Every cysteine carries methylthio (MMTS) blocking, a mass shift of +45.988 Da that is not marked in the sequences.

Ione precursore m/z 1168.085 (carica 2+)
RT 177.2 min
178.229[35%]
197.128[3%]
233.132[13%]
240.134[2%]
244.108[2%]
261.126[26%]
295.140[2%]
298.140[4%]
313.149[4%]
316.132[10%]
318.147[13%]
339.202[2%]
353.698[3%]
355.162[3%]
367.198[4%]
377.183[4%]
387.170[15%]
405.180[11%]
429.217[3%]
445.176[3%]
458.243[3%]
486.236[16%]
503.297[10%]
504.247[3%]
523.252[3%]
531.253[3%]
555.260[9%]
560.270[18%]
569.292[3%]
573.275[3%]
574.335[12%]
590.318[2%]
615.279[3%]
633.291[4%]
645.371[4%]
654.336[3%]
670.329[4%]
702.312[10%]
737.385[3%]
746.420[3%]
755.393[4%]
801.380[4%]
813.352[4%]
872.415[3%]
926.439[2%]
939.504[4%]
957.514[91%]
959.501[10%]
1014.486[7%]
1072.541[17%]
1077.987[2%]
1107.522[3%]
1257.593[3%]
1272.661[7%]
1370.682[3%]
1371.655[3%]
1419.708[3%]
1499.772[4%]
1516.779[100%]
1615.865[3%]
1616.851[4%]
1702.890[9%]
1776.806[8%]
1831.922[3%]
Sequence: M(ox)LGSVESVPFSLDPNTAAGWLK [0.99]
Mods: oxidation on M1 | Calculated monoisotopic mass: 2334.1566 Da | Matched intensity: 72% | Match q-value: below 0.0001 | From protein: E3 ubiquitin-protein ligase TRIM35 (Trim35, Q8C006) | Position in protein: 295-316 | Neutral mass: 2334.155 Da | Residues the ladder does not order: M1-L2, S7-V8, P9-F10, S11-L12, P14-N15, G19-K22
Ion assignments: {"197.128": "b2-CH4SO", "233.132": "a2", "244.108": "int(GW)", "261.126": "b2", "295.140": "int(PNT-H2O)", "313.149": "int(PNT)", "318.147": "b3", "377.183": "a4", "387.170": "b4-H2O", "405.180": "b4", "486.236": "b5-H2O", "503.297": "y4", "504.247": "b5", "560.270": "int(PFSLD)", "569.292": "b6-CH4SO", "574.335": "y5", "615.279": "b6-H2O", "633.291": "b6", "645.371": "y6", "702.312": "b7-H2O", "746.420": "y7", "755.393": "b8-CH4SO", "801.380": "b8-H2O", "939.504": "y9-H2O", "957.514": "y9", "1072.541": "y10", "1272.661": "y12", "1516.779": "y14", "1702.890": "y16", "1831.922": "y17"}

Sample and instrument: Sample origin: Mus musculus. Experimental condition: strain: TSGFP trophoblast stem cell line; material: trophoblast stem cells; genotype: Tbl1x-3xFlag overexpression; treatment: PD0325901; dose: 3 µM; extract: anti-FLAG co-immunoprecipitation of nuclear extract, on-bead digest; method: Orbitrap Fusion Lumos. The proteins underwent trypsin digestion. MS/MS fragmentation: HCD.